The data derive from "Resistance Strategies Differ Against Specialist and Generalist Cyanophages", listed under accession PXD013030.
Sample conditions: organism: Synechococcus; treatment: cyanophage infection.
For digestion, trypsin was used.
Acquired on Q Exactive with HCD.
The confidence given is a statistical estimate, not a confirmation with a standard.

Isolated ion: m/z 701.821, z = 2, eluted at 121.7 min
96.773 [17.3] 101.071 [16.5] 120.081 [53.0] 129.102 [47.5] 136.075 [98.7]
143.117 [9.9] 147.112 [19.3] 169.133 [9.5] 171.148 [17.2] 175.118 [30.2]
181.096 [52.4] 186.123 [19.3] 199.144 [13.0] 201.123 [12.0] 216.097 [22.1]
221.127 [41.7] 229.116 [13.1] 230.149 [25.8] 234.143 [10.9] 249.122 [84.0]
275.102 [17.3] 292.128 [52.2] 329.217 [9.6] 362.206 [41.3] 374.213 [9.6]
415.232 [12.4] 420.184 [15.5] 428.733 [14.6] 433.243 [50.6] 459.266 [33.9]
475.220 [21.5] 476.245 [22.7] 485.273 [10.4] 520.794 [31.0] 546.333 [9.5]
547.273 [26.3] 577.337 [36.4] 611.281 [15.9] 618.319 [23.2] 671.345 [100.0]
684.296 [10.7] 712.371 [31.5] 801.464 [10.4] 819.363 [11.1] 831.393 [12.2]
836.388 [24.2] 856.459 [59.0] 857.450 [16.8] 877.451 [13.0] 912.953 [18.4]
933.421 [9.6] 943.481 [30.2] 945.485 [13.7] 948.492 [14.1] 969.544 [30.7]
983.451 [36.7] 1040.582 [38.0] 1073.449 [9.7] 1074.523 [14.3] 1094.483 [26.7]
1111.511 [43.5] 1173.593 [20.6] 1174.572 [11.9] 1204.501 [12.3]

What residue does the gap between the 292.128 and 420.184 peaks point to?
They sit 128.056 apart, and that matches glutamine (Q) (residue mass 128.059).

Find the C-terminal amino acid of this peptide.
Lysine, K.

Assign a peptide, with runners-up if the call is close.
- YQQFW[+31.9898]AAGNASK [0.90]

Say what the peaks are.
101.071 = immonium Q; 120.081 = immonium F; 129.102 = y1-H2O; 136.075 = immonium Y; 147.112 = y1; 234.143 = y2; 275.102 = b2-NH3; 292.128 = b2; 420.184 = b3; 476.245 = y5; 547.273 = y6; 611.281 = y11-H2O^2; 618.319 = y7; 819.363 = y8-NH3; 836.388 = y8; 983.451 = y9; 1094.483 = y10-NH3; 1111.511 = y10

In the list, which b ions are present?
b2 and b3.

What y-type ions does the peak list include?
y1, y2, y5, y6, y7, y8, y9 and y10.

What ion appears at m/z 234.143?
m/z 234.143: y2, the last 2 residues (SK), charge 1+.

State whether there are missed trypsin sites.
There are none.